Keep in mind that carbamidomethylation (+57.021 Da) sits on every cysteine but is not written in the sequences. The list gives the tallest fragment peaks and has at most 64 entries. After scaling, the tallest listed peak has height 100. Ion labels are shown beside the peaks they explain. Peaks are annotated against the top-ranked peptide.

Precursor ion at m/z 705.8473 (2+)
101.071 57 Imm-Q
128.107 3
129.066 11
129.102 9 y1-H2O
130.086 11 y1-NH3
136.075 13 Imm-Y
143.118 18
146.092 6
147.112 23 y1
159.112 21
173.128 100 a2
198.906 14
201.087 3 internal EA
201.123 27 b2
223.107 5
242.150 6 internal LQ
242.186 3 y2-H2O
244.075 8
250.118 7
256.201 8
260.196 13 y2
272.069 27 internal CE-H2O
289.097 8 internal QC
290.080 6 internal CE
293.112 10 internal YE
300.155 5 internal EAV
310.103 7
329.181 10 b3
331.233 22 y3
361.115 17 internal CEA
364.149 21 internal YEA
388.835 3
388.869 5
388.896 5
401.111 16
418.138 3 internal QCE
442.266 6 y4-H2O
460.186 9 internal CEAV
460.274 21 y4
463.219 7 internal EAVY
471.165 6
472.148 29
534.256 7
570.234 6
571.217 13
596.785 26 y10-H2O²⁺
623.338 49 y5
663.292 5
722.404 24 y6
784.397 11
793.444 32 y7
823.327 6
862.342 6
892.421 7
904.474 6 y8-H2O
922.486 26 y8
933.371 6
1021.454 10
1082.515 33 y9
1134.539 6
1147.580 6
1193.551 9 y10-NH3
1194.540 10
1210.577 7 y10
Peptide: SLQCEAVYEALK (prob. 99%)
PTMs: only the fixed ones
Theoretical neutral mass: 1409.6861 Da
Precursor mass error: -4.3 ppm
Share of listed intensity explained: 71%
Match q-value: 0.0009
Source protein: Integrin alpha-5 (ITGA5, Q27977)
Location: 1069-1080
Species: Bos taurus
Precursor neutral mass: 1409.680 Da
Termini: one end was not made by the enzyme
Residues the ladder does not order: S1-L2

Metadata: Sample species: Bos taurus. Experimental condition: strain: TBL20 (BL20 infected with Theileria annulata Hissar); material: extracellular vesicles from culture supernatant; treatment: Theileria annulata infection; time: 12 hours conditioning; medium: RPMI with 20% EV-depleted fetal calf serum; extract: ultracentrifugation EV pellet, tryptic digest. Digestion protease: trypsin. The mass spectrometer used for acquisition was Q Exactive.